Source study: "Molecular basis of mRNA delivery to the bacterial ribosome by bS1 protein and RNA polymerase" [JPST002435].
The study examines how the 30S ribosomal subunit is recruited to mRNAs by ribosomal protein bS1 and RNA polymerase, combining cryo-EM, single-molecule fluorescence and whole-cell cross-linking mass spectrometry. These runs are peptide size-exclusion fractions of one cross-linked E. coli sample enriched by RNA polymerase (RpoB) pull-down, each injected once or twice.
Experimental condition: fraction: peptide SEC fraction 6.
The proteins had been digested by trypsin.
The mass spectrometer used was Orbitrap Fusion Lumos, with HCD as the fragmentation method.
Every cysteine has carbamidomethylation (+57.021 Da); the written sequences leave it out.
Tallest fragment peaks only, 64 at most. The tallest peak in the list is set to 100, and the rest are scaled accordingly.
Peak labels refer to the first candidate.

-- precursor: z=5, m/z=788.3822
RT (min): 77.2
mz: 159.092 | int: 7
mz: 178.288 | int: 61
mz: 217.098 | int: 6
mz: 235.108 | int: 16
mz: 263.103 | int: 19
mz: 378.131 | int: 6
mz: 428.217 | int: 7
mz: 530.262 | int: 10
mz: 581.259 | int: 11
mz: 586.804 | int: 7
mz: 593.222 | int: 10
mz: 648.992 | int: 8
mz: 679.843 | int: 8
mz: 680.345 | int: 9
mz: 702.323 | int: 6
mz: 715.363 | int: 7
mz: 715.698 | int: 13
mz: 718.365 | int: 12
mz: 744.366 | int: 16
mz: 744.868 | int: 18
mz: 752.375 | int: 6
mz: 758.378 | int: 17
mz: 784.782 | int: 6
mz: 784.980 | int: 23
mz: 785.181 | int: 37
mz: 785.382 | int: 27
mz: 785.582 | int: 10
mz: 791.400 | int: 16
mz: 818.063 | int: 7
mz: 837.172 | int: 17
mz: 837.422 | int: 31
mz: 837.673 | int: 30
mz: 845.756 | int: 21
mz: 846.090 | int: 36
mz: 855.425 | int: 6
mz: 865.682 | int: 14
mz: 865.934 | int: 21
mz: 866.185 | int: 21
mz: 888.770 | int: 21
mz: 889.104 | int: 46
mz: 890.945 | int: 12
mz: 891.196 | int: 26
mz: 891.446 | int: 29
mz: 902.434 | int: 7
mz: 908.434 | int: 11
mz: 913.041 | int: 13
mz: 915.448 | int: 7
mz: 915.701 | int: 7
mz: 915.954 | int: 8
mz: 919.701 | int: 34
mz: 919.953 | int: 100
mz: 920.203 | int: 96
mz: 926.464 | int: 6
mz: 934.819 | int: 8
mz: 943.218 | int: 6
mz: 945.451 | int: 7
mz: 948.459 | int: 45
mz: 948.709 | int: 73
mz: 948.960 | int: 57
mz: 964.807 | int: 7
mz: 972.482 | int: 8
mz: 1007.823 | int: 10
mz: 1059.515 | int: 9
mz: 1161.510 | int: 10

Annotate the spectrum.
889.104 (y22^3+ 13C), 785.181 (precursor-NH3^5+ 13C), 846.090 (y21^3+ 13C), 837.422 (y7-H2O), 785.382 (y13-NH3^2+), 784.980 (precursor-NH3^5+), 888.770 (y22^3+), 845.756 (y21^3+), 263.103 (b2), 744.868 (y12^2+ 13C), 758.378 (y19^3+), 744.366 (y12^2+), 235.108 (a2), 791.400 (y20^3+), 715.698 (y18^3+ 13C), 718.365 (y6), 581.259 (b10^2+), 908.434 (y15^2+), 530.262 (y9^2+), 593.222 (b5), 1007.823 (y25^3+), 1161.510 (b10), 680.345 (y11^2+ 13C), 1059.515 (y9), 679.843 (y11^2+), 972.482 (y16^2+), 586.804 (y10^2+), 964.807 (y24^3+), 428.217 (y7^2+), 715.363 (y18^3+), 159.092 (immonium W), 784.782 (precursor-H2O^5+), 855.425 (y7), 702.323 (b12^2+), 378.131 (b3), 926.464 (y23^3+)

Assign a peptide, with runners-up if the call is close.
1. FDDTNPVKEDIEYVESIKNDVEWLGFHWSGNVR (99%)